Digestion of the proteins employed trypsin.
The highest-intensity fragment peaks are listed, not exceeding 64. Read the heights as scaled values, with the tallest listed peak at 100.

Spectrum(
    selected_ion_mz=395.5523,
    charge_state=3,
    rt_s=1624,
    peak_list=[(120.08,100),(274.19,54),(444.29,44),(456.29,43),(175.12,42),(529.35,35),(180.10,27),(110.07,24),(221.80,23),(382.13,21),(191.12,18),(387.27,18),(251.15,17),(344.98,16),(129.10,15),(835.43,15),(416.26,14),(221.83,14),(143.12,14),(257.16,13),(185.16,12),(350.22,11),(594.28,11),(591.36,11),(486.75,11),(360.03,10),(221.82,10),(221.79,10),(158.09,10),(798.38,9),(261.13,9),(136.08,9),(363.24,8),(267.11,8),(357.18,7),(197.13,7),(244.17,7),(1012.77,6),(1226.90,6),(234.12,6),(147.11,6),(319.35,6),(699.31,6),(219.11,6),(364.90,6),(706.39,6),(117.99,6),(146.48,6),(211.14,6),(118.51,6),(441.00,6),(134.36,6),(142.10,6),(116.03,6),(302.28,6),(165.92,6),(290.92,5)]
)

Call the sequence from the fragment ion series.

In neutral form, the 3+ precursor at m/z 395.5523 has a mass of 1183.635 Da.

The y series goes from the C-terminus, and its starting value is water plus a proton (19.018):
y1 175.12: +156.10 = R
y2 274.19: +99.07 = V
y3 387.27: +113.08 = L/I
y4 444.29: +57.02 = G
y5 591.36: +147.07 = F
y6 706.39: +115.03 = a mass that would fit D
y7 835.43: +129.04 = E
What remains between the final y ion and the whole peptide (MH+)? 349.21 = a gap (residues unknown)

For the b series, read from the N-terminus and start from a proton (1.007):
b? 350.22: +349.21 = a gap (residues unknown)
b? 594.28: +244.06 = tentatively D + E, order unknown
b? 798.38: +204.10 = tentatively F + G, order unknown
The last b ion falls 368.25 short of MH+ minus water, which corresponds to a gap (residues unknown)

From these steps alone: <349.21>E<115.03>FGLVR. Mass does not tell L from I, so L stands for either.

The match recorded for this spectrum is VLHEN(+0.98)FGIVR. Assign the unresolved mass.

349.21 Da is VLH, whose residues add up to 349.211.
115.03 Da is N(+0.98), whose residues add up to 115.027.
Total: 1183.635 Da calculated, 1183.635 Da from the precursor.

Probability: 0.99
Assignments: immonium H at 110.07, immonium F at 120.08, y1-NH3+ at 158.09, y1+ at 175.12, a2+ at 185.16, internal LH at 251.15, y2-NH3+ at 257.16, internal HE at 267.11, y2+ at 274.19, b3+ at 350.22, internal HEN(+0.98) at 382.13, y3+ at 387.27, y4+ at 444.29, y8++ at 486.75, y5+ at 591.36, b5+ at 594.28, y6+ at 706.39, b7+ at 798.38, y7+ at 835.43